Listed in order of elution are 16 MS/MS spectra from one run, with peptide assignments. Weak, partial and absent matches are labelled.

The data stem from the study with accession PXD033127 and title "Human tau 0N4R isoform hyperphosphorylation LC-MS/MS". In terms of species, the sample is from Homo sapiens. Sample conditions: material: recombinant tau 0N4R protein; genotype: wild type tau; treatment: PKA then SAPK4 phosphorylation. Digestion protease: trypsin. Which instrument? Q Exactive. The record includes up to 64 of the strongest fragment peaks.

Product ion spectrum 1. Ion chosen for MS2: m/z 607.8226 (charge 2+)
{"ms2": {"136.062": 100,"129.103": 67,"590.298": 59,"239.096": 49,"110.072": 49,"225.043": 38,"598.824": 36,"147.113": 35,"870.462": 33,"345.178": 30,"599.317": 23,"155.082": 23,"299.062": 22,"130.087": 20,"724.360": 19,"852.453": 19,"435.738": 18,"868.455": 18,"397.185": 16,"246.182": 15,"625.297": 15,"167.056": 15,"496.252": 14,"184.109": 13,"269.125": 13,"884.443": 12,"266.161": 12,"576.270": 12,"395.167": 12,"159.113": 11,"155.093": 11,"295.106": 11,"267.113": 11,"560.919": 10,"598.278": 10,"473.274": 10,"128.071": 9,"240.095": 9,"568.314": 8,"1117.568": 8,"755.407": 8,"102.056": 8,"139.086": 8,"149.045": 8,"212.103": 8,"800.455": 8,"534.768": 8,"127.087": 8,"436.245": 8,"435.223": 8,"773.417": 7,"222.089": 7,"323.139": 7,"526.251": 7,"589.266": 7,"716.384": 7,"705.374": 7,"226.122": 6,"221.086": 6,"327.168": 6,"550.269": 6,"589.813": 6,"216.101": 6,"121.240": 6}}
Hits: {"PGGGQVEVKSEK": "99%"}
Modifications: none | Chemical formula: C51H87N15O19 | Calculated monoisotopic mass: 1213.6303 Da | Mass error: +0.3 ppm
Peak identities: imm. E 102.056, a2 127.087, y1-18 129.103, y1-17 130.087, y1 147.113, b2 155.082, a3 184.109, b3 212.103, b4 269.125, y3-18 345.178, b5 397.185, y4-18 473.274, b6 496.252, b11-17(2+) 526.251, b11(2+) 534.768, prec-18(2+) 598.824, prec-17(2+) 599.317, b7 625.297, b8 724.360, y7-18 800.455, b9 852.453, y11 1117.568

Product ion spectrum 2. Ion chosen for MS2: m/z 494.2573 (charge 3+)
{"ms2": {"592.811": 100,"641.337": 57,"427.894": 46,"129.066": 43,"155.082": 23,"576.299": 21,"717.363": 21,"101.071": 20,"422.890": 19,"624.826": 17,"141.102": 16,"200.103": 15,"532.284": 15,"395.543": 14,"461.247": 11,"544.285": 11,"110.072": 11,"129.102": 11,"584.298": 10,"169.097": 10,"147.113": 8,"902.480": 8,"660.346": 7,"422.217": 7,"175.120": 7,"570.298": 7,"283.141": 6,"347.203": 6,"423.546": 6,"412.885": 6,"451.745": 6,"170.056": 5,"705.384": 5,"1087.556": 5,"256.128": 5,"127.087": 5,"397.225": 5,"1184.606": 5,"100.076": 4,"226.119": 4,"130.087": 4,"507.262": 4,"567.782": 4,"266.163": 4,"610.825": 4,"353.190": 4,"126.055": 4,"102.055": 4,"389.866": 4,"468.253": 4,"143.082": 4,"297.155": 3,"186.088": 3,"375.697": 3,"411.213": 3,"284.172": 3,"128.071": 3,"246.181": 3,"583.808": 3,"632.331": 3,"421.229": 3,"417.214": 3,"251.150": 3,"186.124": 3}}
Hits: {"GAAPPGQK[Carbamidomethyl]GQANATR": "90%"}
Modifications: carbamidomethylation on K8 | Chemical formula: C60H101N23O21 | Calculated monoisotopic mass: 1479.7542 Da | Mass error: -2.8 ppm
Peak identities: a2 101.071, internal-PG-28 127.087, b2 129.066, internal-AP-28 141.102, internal-AA 143.082, internal-PG 155.082, internal-AP 169.097, y1 175.120, internal-GQ 186.088, b3 200.103, internal-PGQ 283.141, b4 297.155, y3 347.203, b9(2+) 411.213, y12(3+) 427.894, y8(2+) 451.745, y4 461.247, internal-PGQK[Carbamidomethyl] 468.253, y9-17(2+) 507.262, y5 532.284, y10(2+) 544.285, b12(2+) 567.782, y11-18(2+) 583.808, y11-17(2+) 584.298, y11(2+) 592.811, y12-18(2+) 632.331, y12(2+) 641.337, y6 660.346, y7 717.363, y8 902.480, y10 1087.556, y11 1184.606

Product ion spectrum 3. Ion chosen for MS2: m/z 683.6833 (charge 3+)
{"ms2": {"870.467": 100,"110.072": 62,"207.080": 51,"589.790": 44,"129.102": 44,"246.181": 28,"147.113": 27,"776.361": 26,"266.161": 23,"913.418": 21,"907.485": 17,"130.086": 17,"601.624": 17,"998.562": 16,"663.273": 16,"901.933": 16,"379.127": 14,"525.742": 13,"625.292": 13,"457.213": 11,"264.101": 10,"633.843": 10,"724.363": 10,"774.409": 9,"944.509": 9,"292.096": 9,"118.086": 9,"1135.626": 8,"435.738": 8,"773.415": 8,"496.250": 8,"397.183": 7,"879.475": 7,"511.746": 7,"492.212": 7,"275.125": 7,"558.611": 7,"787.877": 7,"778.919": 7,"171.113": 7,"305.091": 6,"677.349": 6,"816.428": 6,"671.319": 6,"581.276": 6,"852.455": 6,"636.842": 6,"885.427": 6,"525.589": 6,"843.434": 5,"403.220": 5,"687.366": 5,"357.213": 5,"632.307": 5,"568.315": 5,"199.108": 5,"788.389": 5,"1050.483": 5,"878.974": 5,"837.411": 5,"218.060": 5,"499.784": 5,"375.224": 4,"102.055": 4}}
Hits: {"KMMSNQYVPVKTHEEVK at M+1": "70%"}
Peak identities: imm. E 102.055, imm. H 110.072, y1-18 129.102, y1-17 130.086, y1 147.113, y2 246.181, y3-18 357.213, y3 375.224, y7(2+) 435.738, internal-KTHE 496.250, b10-17(2+) 581.276, b10(2+) 589.790, prec-18(3+) 677.349, y6-18 724.363, b14(2+) 837.411, y7-18 852.455, y7 870.467, b15(2+) 901.933

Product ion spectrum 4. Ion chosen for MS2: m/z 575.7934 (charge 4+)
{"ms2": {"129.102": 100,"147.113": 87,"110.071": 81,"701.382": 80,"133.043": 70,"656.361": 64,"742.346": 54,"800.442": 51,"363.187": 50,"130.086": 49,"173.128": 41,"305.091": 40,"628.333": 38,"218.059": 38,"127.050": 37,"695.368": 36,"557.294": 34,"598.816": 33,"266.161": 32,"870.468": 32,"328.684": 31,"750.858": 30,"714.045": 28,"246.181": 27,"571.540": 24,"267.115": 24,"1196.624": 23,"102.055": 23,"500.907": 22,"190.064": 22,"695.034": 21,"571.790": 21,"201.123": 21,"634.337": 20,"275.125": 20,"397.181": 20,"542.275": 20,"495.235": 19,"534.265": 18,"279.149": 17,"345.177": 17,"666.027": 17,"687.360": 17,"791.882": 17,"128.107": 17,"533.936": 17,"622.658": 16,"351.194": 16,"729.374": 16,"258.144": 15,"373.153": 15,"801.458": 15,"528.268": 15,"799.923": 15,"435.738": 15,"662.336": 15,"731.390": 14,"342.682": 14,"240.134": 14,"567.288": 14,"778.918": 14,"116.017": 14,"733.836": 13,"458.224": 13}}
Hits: {"C[Carbamidomethyl]GSLGNIHHKPGGGQVEVKSE[Dehydrated]K": "45%", "C[Carbamidomethyl]GSLGNIHHKPGGGQVE[Dehydrated]VKSEK": "30%", "C[Carbamidomethyl]GSLGNIHHKPGGGQVEVKS[Dehydrated]EK": "10%"}
Peak identities under the best match: imm. E 102.055, imm. H 110.071, y1-18 129.102, y1-17 130.086, a1 133.043, y1 147.113, internal-SL-28 173.128, a2 190.064, internal-SL 201.123, b2 218.059, y2-18 240.134, y2 258.144, internal-HK 266.161, internal-HH 275.125, b3 305.091, y6-17(2+) 342.682, y3 345.177, y6(2+) 351.194, internal-PGGGQ 397.181, b14(3+) 458.224, b15(3+) 500.907, b16(3+) 533.936, prec-17(4+) 571.540, prec-17(4+) 13C 571.790, y12(2+) 598.816, y18(3+) 628.333, y19(3+) 666.027, y20(3+) 695.034, y20(3+) 13C 695.368, y6 701.382, y21(3+) 714.045, y14(2+) 731.390, b15-17(2+) 742.346, b15(2+) 750.858, b16-17(2+) 791.882, y15(2+) 799.923, y7 800.442, y12 1196.624

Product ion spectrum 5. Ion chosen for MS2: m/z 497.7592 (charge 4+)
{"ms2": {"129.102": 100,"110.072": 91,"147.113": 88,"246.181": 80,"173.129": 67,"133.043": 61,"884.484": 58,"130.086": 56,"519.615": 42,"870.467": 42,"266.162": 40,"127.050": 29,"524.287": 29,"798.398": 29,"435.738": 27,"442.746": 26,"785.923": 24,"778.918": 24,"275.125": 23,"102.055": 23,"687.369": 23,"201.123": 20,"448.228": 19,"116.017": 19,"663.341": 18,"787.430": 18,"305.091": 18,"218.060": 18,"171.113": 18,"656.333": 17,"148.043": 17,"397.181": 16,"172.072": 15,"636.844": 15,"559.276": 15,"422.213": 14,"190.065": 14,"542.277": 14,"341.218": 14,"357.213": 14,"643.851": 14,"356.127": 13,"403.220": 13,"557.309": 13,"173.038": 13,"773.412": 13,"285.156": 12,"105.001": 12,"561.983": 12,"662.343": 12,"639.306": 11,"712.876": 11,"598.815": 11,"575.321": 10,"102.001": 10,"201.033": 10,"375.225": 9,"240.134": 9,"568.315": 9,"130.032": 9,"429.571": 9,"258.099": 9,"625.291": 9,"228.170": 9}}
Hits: {"C[Carbamidomethyl]GSLGNIHHK[Methyl]PGGGQVEVK": "60%"}
Peak identities: imm. E 102.055, imm. H 110.072, y1-18 129.102, y1-17 130.086, a1 133.043, y1 147.113, internal-LG 171.113, internal-GN 172.072, internal-SL-28 173.129, a2 190.065, internal-SL 201.123, b2 218.060, y2-18 228.170, y2 246.181, internal-HH 275.125, internal-LGN 285.156, b3 305.091, y3-18 357.213, y3 375.225, internal-PGGGQ 397.181, internal-GNIH 422.213, y12(3+) 429.571, y9(2+) 435.738, y15(3+) 524.287, y16(3+) 561.983, y11(2+) 575.321, y12(2+) 643.851, prec(3+) 663.341, y8 773.412, y15(2+) 785.923, b16-18(2+) 798.398, y9 870.467

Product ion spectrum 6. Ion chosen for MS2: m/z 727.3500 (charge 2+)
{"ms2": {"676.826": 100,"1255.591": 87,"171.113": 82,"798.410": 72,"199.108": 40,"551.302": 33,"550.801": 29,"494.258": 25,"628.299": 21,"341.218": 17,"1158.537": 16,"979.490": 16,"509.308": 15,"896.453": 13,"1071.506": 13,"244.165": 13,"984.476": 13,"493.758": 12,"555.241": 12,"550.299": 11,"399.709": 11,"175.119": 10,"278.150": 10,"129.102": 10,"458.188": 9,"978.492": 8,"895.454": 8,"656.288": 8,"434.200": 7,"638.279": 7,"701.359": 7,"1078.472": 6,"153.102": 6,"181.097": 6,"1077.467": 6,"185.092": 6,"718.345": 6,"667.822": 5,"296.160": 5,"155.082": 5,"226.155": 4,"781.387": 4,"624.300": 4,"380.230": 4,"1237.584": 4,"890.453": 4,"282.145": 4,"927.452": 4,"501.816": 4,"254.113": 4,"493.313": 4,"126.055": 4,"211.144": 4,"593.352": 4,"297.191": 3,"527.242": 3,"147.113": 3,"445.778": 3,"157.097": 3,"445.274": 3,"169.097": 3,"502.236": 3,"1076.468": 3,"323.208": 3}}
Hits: {"TPPSSGEPPK[Acetyl]SGDR": "90%"}
Modifications: acetylation on K10 | Chemical formula: C60H96N18O24 | Calculated monoisotopic mass: 1452.6845 Da | Mass error: +0.7 ppm
Peak identities: internal-PS-28 157.097, a2 171.113, y1 175.119, b2-18 181.097, internal-PS 185.092, b2 199.108, b3-18 278.150, internal-PPS 282.145, b3 296.160, y7(2+) 399.709, y4 434.200, internal-PSSGE 458.188, internal-EPPK[Acetyl] 494.258, b10-17(2+) 502.236, b6 527.242, internal-PPSSGE 555.241, internal-PPK[Acetyl]SGD 624.300, y12(2+) 628.299, b7-18 638.279, b7 656.288, y13-18(2+) 667.822, y13(2+) 676.826, y6 701.359, prec-18(2+) 718.345, y7-17 781.387, y7 798.410, y8 927.452, y9 984.476, y10 1071.506, y11 1158.537, y12-18 1237.584, y12 1255.591

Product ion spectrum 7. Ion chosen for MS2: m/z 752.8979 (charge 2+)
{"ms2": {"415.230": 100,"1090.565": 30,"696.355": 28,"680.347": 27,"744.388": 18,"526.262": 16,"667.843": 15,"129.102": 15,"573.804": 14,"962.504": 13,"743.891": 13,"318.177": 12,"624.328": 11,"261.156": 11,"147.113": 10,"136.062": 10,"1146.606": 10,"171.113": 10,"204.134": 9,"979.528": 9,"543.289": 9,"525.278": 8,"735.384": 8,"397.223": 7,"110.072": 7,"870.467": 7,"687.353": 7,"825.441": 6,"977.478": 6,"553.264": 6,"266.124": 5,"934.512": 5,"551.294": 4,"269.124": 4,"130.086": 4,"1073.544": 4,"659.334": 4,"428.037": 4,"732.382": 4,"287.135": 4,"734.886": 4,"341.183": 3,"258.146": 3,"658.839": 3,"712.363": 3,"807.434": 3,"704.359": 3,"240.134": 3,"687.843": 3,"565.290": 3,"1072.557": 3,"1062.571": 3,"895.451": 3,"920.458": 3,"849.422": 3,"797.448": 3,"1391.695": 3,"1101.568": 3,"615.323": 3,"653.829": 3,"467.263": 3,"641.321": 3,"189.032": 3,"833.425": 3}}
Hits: {"IGSTE[Dehydrated]NLKHQPGGGK": "65%"}
Peak identities: imm. H 110.072, y1-18 129.102, y1-17 130.086, y1 147.113, b2 171.113, y2 204.134, b3-18 240.134, b3 258.146, y3 261.156, internal-HQ 266.124, internal-PGGG 269.124, y4 318.177, b4-18 341.183, y5 415.230, internal-E[Dehydrated]NLK 467.263, y6-17 526.262, y6 543.289, y11-17(2+) 565.290, y11(2+) 573.804, y12-18(2+) 615.323, y12(2+) 624.328, y13-18(2+) 658.839, y13-17(2+) 659.334, y13(2+) 667.843, y7 680.347, y14-18(2+) 687.353, y14-17(2+) 687.843, y14(2+) 696.355, prec-18(2+) 743.891, prec-17(2+) 744.388, a8 797.448, b8-18 807.434, b8 825.441, a9 934.512, b9 962.504, a10 1062.571, b10-18 1072.557, b10-17 1073.544, b10 1090.565, y11 1146.606, y14 1391.695

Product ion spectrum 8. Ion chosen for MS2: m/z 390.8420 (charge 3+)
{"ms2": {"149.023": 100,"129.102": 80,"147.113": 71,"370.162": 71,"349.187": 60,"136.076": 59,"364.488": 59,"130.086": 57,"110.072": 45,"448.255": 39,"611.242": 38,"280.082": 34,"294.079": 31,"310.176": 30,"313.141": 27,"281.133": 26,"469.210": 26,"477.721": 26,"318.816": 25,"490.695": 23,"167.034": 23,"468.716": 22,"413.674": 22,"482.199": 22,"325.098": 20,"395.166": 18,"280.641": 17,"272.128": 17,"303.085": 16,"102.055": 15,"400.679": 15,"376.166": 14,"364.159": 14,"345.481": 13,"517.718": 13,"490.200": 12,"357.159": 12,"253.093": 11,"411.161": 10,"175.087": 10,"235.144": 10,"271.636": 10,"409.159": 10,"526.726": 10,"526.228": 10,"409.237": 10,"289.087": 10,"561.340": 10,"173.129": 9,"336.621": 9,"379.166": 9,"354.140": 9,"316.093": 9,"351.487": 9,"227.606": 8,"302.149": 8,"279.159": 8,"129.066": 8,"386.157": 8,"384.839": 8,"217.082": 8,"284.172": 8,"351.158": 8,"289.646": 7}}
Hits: {"TDHGAEIVYK with a calcium ion in place of two protons (+37.947 Da) (unlocalised)": "90%"}
Peak identities: imm. H 110.072, y1-18 129.102, y1-17 130.086, imm. Y 136.076, y1 147.113, b2 217.082, y2 310.176, b6-18(2+) 316.093, y8(3+) 318.816, b6(2+) 325.098, b3 354.140, y9(3+) 357.159, prec-18(3+) 384.839, y7-17(2+) 400.679, b4 411.161, y8-18(2+) 468.716, y8-17(2+) 469.210, y8(2+) 477.721, b5 482.199, y9-18(2+) 526.228, y9-17(2+) 526.726

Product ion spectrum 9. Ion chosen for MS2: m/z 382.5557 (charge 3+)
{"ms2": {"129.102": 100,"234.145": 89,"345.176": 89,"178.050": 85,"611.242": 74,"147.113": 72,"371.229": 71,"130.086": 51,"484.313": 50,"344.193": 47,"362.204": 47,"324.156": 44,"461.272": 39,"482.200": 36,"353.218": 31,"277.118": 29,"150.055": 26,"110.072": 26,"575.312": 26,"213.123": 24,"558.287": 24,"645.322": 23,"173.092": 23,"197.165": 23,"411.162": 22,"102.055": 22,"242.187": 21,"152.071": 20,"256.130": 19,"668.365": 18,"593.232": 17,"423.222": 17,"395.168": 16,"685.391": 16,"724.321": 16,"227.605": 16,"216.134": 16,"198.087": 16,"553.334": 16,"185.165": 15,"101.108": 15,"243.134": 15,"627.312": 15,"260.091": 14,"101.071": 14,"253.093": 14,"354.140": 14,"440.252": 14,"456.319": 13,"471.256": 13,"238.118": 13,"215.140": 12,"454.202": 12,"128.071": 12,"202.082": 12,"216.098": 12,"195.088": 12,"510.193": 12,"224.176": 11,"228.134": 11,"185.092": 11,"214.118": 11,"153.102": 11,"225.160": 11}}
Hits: none found

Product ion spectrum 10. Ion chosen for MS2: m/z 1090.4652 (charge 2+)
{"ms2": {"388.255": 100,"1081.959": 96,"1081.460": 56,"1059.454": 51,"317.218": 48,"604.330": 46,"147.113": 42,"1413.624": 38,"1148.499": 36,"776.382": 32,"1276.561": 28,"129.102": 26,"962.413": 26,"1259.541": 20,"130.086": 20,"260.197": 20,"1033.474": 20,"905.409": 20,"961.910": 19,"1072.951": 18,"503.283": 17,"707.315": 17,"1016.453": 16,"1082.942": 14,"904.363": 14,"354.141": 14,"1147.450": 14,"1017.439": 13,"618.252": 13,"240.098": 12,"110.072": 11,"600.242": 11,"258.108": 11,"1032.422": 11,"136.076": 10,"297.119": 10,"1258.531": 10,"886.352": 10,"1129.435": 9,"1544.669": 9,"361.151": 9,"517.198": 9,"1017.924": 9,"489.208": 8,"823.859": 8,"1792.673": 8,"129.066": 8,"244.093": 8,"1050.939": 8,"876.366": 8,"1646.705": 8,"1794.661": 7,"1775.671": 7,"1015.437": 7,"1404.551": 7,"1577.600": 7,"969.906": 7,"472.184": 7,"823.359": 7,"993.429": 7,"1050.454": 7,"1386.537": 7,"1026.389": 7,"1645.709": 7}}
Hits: none found

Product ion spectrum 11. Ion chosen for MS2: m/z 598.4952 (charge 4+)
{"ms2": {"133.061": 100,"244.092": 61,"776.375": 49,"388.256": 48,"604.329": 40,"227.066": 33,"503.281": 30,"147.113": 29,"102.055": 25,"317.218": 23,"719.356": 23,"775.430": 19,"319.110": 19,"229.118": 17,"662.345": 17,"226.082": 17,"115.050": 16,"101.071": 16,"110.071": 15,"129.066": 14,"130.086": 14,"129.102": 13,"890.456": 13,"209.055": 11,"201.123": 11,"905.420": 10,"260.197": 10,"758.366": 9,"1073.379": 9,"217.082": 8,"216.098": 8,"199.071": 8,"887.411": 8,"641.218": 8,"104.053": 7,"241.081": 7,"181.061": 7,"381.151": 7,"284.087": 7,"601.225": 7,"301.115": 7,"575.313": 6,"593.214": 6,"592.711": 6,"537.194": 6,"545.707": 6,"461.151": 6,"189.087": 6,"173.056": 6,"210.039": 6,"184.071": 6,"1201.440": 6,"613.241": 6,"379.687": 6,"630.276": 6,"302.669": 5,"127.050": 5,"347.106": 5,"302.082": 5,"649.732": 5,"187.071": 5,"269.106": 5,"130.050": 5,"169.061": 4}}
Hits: {"KDQGGYT[Phospho]M[Oxidation]HQDQEGDTDAGLK at M+1": "55%", "KDQGGY[Phospho]TM[Oxidation]HQDQEGDTDAGLK at M+1": "30%"}
Peak identities under the best match: imm. Q 101.071, imm. E 102.055, imm. M 104.053, imm. H 110.071, y1-18 129.102, y1-17 130.086, y1 147.113, internal-DAG 244.092, y2 260.197, internal-DQG 301.115, y6(2+) 302.669, y3 317.218, y8-18(2+) 379.687, internal-HQD 381.151, y4 388.256, y5 503.281, y6 604.329, y12-17(2+) 630.276, y7 719.356, y8-18 758.366, y8 776.375, y9-18 887.411, y9 905.420

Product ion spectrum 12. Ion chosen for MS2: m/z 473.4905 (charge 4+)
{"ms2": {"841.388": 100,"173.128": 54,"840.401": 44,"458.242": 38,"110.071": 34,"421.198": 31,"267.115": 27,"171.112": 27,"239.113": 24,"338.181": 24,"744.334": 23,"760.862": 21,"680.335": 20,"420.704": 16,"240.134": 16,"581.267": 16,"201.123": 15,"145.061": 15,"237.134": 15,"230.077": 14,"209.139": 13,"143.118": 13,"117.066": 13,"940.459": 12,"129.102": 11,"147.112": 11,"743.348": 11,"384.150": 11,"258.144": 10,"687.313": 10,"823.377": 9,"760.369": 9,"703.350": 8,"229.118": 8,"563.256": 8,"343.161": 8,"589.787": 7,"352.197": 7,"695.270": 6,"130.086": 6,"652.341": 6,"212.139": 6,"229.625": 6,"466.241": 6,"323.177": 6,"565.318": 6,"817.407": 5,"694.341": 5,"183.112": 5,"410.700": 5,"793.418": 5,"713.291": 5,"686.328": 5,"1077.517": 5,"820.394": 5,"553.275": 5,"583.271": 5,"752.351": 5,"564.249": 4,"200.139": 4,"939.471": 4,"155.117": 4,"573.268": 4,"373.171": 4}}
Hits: none found

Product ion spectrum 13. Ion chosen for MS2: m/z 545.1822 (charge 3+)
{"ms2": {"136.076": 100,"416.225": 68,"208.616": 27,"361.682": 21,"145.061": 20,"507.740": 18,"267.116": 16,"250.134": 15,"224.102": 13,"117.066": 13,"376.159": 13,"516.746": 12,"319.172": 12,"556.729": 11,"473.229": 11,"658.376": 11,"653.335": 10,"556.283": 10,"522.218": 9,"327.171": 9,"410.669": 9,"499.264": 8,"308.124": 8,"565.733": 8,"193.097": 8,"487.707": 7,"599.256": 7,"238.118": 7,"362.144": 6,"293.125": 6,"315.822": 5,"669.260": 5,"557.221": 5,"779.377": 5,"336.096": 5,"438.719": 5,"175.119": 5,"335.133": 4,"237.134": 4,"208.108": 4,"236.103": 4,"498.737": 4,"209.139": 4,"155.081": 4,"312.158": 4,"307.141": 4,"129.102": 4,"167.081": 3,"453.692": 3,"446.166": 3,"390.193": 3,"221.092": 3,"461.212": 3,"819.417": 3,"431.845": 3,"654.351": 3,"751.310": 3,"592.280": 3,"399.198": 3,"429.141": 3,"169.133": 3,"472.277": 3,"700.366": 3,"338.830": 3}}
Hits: {"SGYSS[Phospho]PGS[Phospho]PGT[Phospho]PGSR": "80%", "SGYS[Phospho]SPGS[Phospho]PGT[Phospho]PGSR": "15%"}
Peak identities under the best match: a2 117.066, imm. Y 136.076, b2 145.061, internal-PG 155.081, y1 175.119, internal-GY-28 193.097, y4(2+) 208.616, internal-GY 221.092, y5-98(2+) 250.134, b3 308.124, y3 319.172, y7-98(2+) 327.171, internal-PGT[Phospho] 336.096, y7(2+) 376.159, y4-17 399.198, y8-98(2+) 410.669, y4 416.225, y10-98(2+) 487.707, y5-98 499.264, y6-98 556.283, y7-98 653.335, y7 751.310

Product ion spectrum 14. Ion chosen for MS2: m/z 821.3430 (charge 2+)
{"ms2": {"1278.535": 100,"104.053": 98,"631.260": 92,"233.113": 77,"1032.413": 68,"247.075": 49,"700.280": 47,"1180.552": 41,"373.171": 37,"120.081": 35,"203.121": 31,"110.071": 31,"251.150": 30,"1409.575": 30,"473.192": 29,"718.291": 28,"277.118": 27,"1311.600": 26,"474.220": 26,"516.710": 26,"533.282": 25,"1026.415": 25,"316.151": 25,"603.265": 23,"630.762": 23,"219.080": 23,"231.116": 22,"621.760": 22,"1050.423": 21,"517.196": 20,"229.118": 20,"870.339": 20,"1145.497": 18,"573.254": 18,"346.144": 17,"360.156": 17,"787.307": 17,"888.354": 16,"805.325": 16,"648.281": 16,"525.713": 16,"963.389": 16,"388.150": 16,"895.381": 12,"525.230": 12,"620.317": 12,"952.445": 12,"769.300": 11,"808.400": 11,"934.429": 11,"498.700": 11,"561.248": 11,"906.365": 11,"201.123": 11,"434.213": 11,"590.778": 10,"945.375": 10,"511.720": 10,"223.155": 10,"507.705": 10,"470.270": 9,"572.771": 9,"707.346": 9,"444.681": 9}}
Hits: {"HLS[Phospho]NVSSTGSIDMVD": "99%"}
Modifications: phosphorylation on S3 | Chemical formula: C63H105N18O29PS | Calculated monoisotopic mass: 1640.6753 Da | Mass error: -2.4 ppm
Peak identities: imm. M 104.053, imm. H 110.071, internal-SI 201.123, internal-MV-28 203.121, internal-DM-28 219.080, a2 223.155, internal-ID 229.118, internal-MV 231.116, y2 233.113, internal-DM 247.075, b2 251.150, internal-SID 316.151, y3-18 346.144, internal-IDM 360.156, internal-GSID 373.171, b4-98 434.213, b8-18(2+) 444.681, b9-18(2+) 473.192, b10-18(2+) 516.710, b10(2+) 525.713, b5-98 533.282, b11-18(2+) 573.254, b12-98(2+) 590.778, a5 603.265, b6-98 620.317, b12-18(2+) 630.762, b5 631.260, b6-18 700.280, b7-98 707.346, b6 718.291, b7-18 787.307, b7 805.325, b8-98 808.400, b8-18 888.354, b8 906.365, b9-18 945.375, b10-98 952.445, b9 963.389, b10-18 1032.413, b10 1050.423, b11-18 1145.497, b12-98 1180.552, b12 1278.535, b13-98 1311.600, b13 1409.575

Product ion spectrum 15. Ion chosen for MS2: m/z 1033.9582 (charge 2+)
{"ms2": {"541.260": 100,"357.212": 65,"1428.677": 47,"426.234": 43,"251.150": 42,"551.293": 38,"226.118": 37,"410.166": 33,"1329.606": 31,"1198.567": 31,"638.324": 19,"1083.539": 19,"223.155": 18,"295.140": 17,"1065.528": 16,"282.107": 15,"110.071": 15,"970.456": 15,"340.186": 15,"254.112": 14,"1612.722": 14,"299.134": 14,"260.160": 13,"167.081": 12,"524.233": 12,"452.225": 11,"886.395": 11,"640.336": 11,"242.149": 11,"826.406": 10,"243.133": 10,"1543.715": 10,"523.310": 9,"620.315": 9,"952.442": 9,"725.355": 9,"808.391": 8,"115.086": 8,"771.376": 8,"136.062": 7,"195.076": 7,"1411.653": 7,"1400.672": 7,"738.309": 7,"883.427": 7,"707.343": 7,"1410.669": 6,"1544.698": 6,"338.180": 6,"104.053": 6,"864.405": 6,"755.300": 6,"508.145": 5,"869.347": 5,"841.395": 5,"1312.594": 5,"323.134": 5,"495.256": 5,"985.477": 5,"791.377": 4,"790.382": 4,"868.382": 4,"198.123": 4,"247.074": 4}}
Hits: {"HLSNVSSTGSIDMVDS[Phospho]PQL": "99%"}
Modifications: phosphorylation on S16 | Chemical formula: C82H136N23O35PS | Calculated monoisotopic mass: 2065.9028 Da | Mass error: -0.4 ppm
Peak identities: imm. M 104.053, imm. H 110.071, internal-PQ-28 198.123, a2 223.155, internal-PQ 226.118, y2-18 242.149, y2-17 243.133, internal-DM 247.074, b2 251.150, y2 260.160, b3 338.180, y3-17 340.186, y3 357.212, y4-98 426.234, b4 452.225, internal-DS[Phospho]PQ 508.145, y5-98 541.260, b5 551.293, b6-18 620.315, b6 638.324, b7-18 707.343, b7 725.355, y6 738.309, y7-98 771.376, b8-18 808.391, b8 826.406, y7 869.347, b9 883.427, y8-98 886.395, b10-18 952.442, b10 970.456, b11-18 1065.528, b11 1083.539, b12 1198.567, b13 1329.606, a14 1400.672, b14-18 1410.669, b14-17 1411.653, b14 1428.677, b15 1543.715, b16-98 1612.722

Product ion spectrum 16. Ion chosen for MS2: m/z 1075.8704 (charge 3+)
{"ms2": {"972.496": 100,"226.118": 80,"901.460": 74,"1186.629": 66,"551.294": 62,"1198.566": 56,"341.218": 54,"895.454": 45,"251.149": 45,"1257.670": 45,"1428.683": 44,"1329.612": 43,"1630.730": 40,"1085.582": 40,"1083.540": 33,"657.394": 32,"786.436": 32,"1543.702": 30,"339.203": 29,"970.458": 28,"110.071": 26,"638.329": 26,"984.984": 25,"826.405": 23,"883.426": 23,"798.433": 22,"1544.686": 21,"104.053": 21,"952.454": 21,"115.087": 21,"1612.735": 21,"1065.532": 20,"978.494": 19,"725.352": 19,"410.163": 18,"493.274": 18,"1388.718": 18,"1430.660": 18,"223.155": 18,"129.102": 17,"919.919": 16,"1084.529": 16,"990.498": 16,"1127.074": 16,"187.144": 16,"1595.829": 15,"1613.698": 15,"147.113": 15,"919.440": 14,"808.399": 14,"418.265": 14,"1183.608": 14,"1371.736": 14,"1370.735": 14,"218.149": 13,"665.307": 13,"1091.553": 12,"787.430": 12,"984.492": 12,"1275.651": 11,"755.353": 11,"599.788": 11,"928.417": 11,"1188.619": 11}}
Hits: {"HLSNVSSTGSIDMVDSPQLATLADEVS[Dehydrated]ASLAK": "80%"}
Peak identities: imm. M 104.053, imm. H 110.071, y1-18 129.102, y1 147.113, y2 218.149, a2 223.155, internal-PQ 226.118, b2 251.149, internal-PQL 339.203, y4 418.265, b5 551.294, b12(2+) 599.788, b6 638.329, y7 657.394, b13(2+) 665.307, b7 725.352, y8 786.436, y16(2+) 798.433, b8-18 808.399, b8 826.405, b9 883.426, y9 901.460, b18-17(2+) 919.919, b18(2+) 928.417, b10-18 952.454, b10 970.458, y10 972.496, b11-18 1065.532, b11 1083.540, y11 1085.582, y12 1186.629, b12 1198.566, y13 1257.670, b13 1329.612, b14 1428.683, b15 1543.702, b16-18 1612.735, b16-17 1613.698, b16 1630.730